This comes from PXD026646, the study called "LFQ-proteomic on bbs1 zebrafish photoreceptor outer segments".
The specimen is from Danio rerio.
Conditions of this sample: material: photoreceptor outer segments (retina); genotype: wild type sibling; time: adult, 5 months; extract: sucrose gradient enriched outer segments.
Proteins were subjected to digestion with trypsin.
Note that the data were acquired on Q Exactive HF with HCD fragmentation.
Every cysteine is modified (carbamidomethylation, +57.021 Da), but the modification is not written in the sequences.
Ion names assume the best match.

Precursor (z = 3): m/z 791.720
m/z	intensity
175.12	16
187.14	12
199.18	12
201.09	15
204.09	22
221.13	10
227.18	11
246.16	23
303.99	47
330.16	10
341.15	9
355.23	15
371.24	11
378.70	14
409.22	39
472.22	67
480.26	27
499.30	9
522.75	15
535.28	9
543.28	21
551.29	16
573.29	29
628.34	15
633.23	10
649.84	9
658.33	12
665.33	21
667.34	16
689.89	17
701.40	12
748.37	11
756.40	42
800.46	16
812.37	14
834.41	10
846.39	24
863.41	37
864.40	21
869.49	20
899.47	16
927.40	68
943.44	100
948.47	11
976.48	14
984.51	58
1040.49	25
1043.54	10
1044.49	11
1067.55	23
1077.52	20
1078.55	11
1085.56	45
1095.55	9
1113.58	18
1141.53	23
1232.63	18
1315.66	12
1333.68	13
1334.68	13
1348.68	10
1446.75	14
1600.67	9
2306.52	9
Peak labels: {"175.12": "y1+", "246.16": "y2+", "330.16": "internal LDT", "371.24": "b3+", "378.70": "b6++", "409.22": "y3+", "480.26": "y4+", "499.30": "b4+", "543.28": "b9++", "551.29": "y5+", "628.34": "b5+", "658.33": "b11-H2O++", "665.33": "y6+", "667.34": "b11++", "748.37": "y7-CH4SO+", "756.40": "b6+", "812.37": "y7+", "863.41": "y8-CH4SO+", "869.49": "b7+", "927.40": "y8+", "976.48": "y9-CH4SO+", "984.51": "b8+", "1040.49": "y9+", "1067.55": "b9-H2O+", "1085.56": "b9+", "1141.53": "y10+", "1232.63": "b10+", "1315.66": "b11-H2O+", "1333.68": "b11+", "1446.75": "b12+"}
Proposed peptides:
1. RLTQEQLDTFTLDM(+15.99)NAAYAR (0.99)
Intensity explained: 52% | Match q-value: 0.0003 | Source protein: MICOS complex subunit MIC60 (immt, Q6PFS4) | Taxon: Danio rerio | Measured neutral mass: 2372.138 Da | Stretches of unproven order: R1-T3